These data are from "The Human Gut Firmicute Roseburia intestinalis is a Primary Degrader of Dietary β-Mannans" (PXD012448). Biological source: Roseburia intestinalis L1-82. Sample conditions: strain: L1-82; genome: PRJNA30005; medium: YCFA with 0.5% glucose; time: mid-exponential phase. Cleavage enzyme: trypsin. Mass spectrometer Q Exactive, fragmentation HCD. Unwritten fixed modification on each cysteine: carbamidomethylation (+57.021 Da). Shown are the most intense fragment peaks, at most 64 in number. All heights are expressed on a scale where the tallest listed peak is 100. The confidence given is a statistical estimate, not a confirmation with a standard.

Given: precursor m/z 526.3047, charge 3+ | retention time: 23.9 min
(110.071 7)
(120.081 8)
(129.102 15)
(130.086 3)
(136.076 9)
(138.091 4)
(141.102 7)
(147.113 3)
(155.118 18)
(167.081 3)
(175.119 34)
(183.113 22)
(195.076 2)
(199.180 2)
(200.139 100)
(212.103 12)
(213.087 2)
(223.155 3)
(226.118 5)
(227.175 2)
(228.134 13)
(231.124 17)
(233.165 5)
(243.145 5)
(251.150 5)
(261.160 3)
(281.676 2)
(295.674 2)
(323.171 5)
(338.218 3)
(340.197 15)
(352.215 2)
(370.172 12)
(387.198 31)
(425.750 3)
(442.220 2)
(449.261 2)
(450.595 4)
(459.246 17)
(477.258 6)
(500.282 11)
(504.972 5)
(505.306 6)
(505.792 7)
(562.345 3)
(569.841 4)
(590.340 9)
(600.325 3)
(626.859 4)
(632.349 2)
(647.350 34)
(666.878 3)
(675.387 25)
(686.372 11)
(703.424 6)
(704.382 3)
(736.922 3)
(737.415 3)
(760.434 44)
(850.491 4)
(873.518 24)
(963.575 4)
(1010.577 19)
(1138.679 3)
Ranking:
* NLPNKHILFIPDR (prob. 0.99)
Modifications: none; Mass error: +2.4 ppm; Intensity explained: 73%; Backbone bonds with an ion: 10 of 12; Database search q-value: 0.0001; From protein: Quinolinate synthase (nadA, C7G7P4); Residues: 147-159; Taxon: Roseburia intestinalis; Order not fixed by the main ion series: N1-L2, P11-D12
Peak labels: 175.119: y1 | 387.198: y3 | 500.282: y4 | 647.350: y5 | 760.434: y6 | 873.518: y7 | 1010.577: y8 | 505.792: y8++ | 1138.679: y9 | 569.841: y9++ | 626.859: y10++ | 675.387: y11++ | 450.595: y11+++ | 228.134: b2 | 704.382: b6 | 370.172: y3-NH3 | 666.878: y11-NH3++ | 686.372: b6-H2O | 200.139: a2 | 199.180: int IL-CO | 212.103: int PN | 213.087: int PD | 223.155: int HI-CO | 227.175: int IL | 233.165: int LF-CO | 243.145: int NK | 251.150: int HI | 261.160: int LF | 340.197: int PNK | 477.258: int PNKH | 590.340: int PNKHI | 703.424: int PNKHIL | 110.071: immonium H | 120.081: immonium F